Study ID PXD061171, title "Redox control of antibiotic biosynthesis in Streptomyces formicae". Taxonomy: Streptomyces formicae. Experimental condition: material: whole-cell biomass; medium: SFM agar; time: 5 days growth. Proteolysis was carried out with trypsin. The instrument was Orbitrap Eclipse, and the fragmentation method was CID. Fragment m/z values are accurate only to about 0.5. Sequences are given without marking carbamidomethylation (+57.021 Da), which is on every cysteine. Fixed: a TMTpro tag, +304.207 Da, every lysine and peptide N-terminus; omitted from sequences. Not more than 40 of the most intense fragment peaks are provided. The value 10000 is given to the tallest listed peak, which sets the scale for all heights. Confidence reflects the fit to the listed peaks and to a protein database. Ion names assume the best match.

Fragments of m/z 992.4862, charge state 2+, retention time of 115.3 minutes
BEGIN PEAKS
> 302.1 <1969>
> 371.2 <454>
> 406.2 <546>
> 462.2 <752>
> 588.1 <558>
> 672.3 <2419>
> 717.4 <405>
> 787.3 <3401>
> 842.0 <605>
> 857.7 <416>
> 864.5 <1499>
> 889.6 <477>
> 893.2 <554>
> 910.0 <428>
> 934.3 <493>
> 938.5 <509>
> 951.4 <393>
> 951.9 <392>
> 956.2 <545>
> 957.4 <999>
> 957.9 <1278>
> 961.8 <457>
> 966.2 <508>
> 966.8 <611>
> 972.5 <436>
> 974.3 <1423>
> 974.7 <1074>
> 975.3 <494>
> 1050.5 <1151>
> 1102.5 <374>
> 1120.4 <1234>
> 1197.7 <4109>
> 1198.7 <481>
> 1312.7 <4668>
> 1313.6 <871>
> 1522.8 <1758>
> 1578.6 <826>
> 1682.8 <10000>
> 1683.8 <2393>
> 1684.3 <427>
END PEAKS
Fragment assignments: 302.1 -> y2; 462.2 -> y3; 672.3 -> y5; 787.3 -> y6; 934.3 -> y7; 1120.4 -> y8; 1578.6 -> y12; 406.2 -> b1; 717.4 -> b4; 864.5 -> b5; 1050.5 -> b6; 1197.7 -> b7; 1312.7 -> b8; 1522.8 -> b10; 1682.8 -> b11; 1102.5 -> y8-H2O; 1198.7 -> b7 13C; 1313.6 -> b8 13C; 1683.8 -> b11 13C
Possible sequences:
#1 TPVDFWFDPLCPW [confident]
Modified residues: only the fixed ones
Calculated monoisotopic mass: 1982.9561 Da
Precursor error: +0.9 ppm
Explained intensity: 75%
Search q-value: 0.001
Observed mass: 1982.958 Da
Cleavage: one end was not made by the enzyme
Residues the ladder does not order: P2-D4, P9-L10, P12-W13